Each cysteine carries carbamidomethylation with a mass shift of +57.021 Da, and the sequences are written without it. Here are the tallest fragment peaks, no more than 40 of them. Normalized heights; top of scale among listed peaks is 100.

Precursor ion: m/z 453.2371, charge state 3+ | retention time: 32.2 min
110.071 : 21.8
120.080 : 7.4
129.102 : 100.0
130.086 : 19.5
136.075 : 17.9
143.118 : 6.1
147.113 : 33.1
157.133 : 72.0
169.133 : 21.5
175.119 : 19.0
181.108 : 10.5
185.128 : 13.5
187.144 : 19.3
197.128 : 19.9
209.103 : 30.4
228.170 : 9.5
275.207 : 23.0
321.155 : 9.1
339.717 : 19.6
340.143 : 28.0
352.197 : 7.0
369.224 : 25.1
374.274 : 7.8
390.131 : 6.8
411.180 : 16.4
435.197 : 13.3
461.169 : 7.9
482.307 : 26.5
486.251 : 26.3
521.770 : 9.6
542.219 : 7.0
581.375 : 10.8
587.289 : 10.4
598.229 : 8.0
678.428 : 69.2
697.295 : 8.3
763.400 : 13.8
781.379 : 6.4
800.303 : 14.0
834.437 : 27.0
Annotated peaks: 147.113 y1, 275.207 y2, 374.274 y3, 763.400 y6, 834.437 y7, 486.251 y8++, 521.770 y9++, 587.289 y10++, 185.128 b2, 129.102 y1-H2O, 130.086 y1-NH3, 157.133 a2, 340.143 internal-MAH, 390.131 internal-MEE, 411.180 internal-MAHA, 461.169 internal-AMEE, 110.071 immonium H
Putative peptide: ALMAHAMEEVKK [secure]
Mods: none | Formula: C58H100N16O17S2 | Monoisotopic mass: 1356.6894 Da | Share of listed intensity explained: 53% | Bond coverage: 8 of 11 | Source protein: KH domain-containing, RNA-binding, signal transduction-associated protein 1 (KHDRBS1, Q07666) | Residues: 242-253 | Organism: Homo sapiens

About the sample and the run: Organism: Homo sapiens. The spectra were recorded with HCD fragmentation.